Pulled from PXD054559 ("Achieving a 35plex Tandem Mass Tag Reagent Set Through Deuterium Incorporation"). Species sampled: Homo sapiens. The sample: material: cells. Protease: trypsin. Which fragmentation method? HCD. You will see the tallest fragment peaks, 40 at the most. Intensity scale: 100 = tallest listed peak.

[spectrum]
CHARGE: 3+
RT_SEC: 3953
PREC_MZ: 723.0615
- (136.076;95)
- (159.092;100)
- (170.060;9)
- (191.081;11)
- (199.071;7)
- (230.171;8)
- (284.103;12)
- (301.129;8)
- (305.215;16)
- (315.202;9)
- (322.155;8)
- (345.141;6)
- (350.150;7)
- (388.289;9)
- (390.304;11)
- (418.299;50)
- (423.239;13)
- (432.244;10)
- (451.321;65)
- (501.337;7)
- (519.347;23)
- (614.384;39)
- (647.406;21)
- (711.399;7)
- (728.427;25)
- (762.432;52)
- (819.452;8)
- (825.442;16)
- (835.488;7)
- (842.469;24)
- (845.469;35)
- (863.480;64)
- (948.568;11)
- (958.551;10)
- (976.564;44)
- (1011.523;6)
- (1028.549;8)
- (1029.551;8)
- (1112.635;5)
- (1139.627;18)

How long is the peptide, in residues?
Length: 12 residues.

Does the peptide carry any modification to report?
Yes, this peptide carries a TMTpro tag on the N-terminus and a TMTpro tag on K12.

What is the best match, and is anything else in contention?
(tmtpro)-ITQDTLYWNNYK(tmtpro) (99%)

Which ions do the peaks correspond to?
y_1	451.321
y_2	614.384
y_3	728.427
y_4	842.469
y_5	1028.549
b_1	418.299
b_2	519.347
b_3	647.406
b_4	762.432
b_5	863.480
b_6	976.564
b_7	1139.627
y_3-17	711.399
y_4-17	825.442
y_5-17	1011.523
b_2-18	501.337
b_5-18	845.469
b_6-18	958.551
a_1	390.304
a_5	835.488
a_6	948.568
internal WN	301.129
internal YW-28	322.155
internal TQD	345.141
internal YW	350.150
immonium Y	136.076
immonium W	159.092
tag ion	305.215
y_5 iso1	1029.551